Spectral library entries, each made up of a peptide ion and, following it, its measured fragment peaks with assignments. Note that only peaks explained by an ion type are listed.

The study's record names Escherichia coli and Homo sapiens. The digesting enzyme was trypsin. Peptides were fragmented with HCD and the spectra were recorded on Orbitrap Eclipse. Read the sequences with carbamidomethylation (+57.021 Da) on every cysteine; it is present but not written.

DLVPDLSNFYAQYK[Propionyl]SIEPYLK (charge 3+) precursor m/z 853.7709
120.081 13 F immonium
129.102 7 y1-H2O
136.076 33 Y immonium
147.113 14 y1
201.123 81 a2
213.087 20 int. PD
229.118 100 b2
260.197 13 y2
261.123 11 int. PY
326.171 12 int. PDL
328.187 17 b3
413.203 6 int. PDLS
520.313 62 y4
631.345 10 y5-H2O
649.355 15 y5
674.313 11 int. PDLSNF
762.439 12 y6
849.470 38 y7
1033.589 15 y8
1196.652 14 y9
1197.659 20 y9 13C
1395.748 10 y11
1396.750 16 y11 13C
1558.811 7 y12
1559.818 11 y12 13C
Probability correct: 90%

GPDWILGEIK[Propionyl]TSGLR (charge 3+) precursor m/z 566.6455
127.086 5 a2
155.081 6 b2
159.091 7 W immonium
175.119 12 y1
187.071 5 int. GE
270.108 13 b3
298.212 5 int. IK[Propionyl]
300.155 6 int. LGE
345.225 11 y3
359.216 13 y6(2+)
415.758 8 y7(2+)
428.193 9 a4
432.256 35 y4
456.187 10 b4
533.304 100 y5
541.277 14 a5
569.271 15 b5
682.355 9 b6
699.413 8 y6-H2O
717.425 50 y6
830.508 13 y7
840.425 5 a8
850.409 7 b8-H2O
868.420 14 b8
981.503 8 b9
1016.572 8 y9
Probability correct: 90%